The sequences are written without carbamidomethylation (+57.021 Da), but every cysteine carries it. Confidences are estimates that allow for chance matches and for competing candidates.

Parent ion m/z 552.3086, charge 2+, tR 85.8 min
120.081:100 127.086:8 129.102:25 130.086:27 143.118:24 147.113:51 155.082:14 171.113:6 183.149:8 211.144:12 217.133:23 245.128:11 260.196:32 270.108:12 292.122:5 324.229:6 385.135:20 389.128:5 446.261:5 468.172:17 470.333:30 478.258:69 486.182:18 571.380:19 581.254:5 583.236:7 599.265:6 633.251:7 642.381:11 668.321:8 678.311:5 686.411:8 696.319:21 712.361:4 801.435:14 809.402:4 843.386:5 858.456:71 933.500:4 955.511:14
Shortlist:
1. GISGFPVLEGK (tentative)
Measured neutral mass: 1102.603 Da
Peak annotations: {"imm(F)": 120.081, "y1-H2O": 129.102, "y1-NH3": 130.086, "a2": 143.118, "y1": 147.113, "b2": 171.113, "y4": 446.261, "y6": 642.381, "y9": 933.500}

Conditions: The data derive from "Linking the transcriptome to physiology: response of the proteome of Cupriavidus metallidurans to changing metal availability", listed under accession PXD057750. Source organism: Cupriavidus metallidurans CH34. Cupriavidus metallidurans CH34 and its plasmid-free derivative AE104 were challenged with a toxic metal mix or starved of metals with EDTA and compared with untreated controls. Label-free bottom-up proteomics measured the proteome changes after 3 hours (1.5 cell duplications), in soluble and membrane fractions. The sample: medium: Tris-buffered mineral salt medium with sodium gluconate. The digest was prepared with trypsin. MS2 spectra: HCD, acquired on Orbitrap Exploris 480.